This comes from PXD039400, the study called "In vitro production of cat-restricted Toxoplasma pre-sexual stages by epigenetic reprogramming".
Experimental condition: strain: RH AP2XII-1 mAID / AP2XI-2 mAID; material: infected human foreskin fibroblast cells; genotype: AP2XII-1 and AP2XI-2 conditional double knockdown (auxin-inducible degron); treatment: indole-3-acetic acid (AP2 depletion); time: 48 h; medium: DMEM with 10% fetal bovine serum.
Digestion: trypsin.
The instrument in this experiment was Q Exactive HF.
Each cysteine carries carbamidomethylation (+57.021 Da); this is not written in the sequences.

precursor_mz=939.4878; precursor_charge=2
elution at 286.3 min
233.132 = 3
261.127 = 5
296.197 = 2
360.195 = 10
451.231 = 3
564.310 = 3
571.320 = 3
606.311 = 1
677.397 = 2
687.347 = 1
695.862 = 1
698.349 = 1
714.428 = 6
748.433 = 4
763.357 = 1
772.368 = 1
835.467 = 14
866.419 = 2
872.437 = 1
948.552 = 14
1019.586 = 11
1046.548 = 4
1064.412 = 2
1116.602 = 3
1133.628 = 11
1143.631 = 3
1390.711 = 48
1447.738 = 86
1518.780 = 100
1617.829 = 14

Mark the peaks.
- y3+ +FER, 451.231
- y4+ +L, 564.310
- y5+ +L, 677.397
- y6+ +A, 748.433
- y7+ +S, 835.467
- y8+ +L, 948.552
- y9+ +A, 1019.586
- y10+ +N, 1133.628
- y12+ +PC, 1390.711
- y12++, 695.862
- y13+ +G, 1447.738
- y14+ +A, 1518.780
- y15+ +V, 1617.829
- b2+ +M(ox)L, 261.127
- b3+ +V, 360.195
- y10-NH3+, 1116.602
- y12-NH3++, 687.347
- b3-CH4SO+, 296.197
- b9-CH4SO+, 866.419
- a2+, 233.132

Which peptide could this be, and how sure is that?
M(ox)LVAGPCNALSALLFER - very high

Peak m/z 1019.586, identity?
m/z 1019.586 is labelled y9+, which refers to the last 9 residues (ALSALLFER), charge 1+.

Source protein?
Carrier superfamily protein (TGVEG_208560, A0A125YSE2, Toxoplasma gondii), residues 640 to 656; number of other genes with the same peptide: 1.